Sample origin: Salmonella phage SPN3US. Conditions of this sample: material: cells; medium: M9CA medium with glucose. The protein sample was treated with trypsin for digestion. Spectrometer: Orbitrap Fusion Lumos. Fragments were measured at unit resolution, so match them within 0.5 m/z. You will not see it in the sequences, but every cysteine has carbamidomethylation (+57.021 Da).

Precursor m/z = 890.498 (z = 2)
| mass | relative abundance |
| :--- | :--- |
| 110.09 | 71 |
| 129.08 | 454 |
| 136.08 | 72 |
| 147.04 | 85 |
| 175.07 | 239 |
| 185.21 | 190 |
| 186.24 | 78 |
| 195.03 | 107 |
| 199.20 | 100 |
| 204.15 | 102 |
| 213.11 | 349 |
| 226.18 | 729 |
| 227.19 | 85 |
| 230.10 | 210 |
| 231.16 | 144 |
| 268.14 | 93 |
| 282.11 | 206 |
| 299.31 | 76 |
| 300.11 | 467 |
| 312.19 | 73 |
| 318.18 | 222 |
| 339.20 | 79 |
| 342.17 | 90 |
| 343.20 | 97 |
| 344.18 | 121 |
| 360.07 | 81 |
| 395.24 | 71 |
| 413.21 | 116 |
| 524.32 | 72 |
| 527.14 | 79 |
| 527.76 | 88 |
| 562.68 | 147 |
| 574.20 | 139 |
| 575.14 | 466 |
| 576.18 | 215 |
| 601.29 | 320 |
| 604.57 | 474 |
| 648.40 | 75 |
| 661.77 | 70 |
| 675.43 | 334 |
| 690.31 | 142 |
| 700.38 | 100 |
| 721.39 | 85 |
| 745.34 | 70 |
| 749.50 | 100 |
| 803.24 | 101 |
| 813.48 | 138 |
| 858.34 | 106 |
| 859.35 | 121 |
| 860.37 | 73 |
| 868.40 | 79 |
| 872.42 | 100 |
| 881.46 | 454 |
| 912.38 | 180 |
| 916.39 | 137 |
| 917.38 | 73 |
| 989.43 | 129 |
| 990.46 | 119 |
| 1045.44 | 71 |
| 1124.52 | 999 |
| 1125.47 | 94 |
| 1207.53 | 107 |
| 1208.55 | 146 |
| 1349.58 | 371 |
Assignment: (+42.01)-TSSIPKPDVIVPISER 85%
Monoisotopic mass: 1778.9778 Da; Intensity explained: 40%; Bonds covered: 8 of 15; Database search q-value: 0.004; Residues the ladder does not order: T1-S3, P5-K6, P7-D8, P12-E15
Peaks accounted for: {"y1": 175.07, "y5": 601.29, "y6": 700.38, "y7": 813.48, "y8": 912.38, "y10": 1124.52, "y10++": 562.68, "y12": 1349.58, "y12++": 675.43, "b3": 318.18, "b8": 868.40, "b2-H2O": 213.11, "b3-H2O": 300.11, "b4-H2O": 413.21, "parent-H2O++": 881.46, "y10 isotope": 1125.47}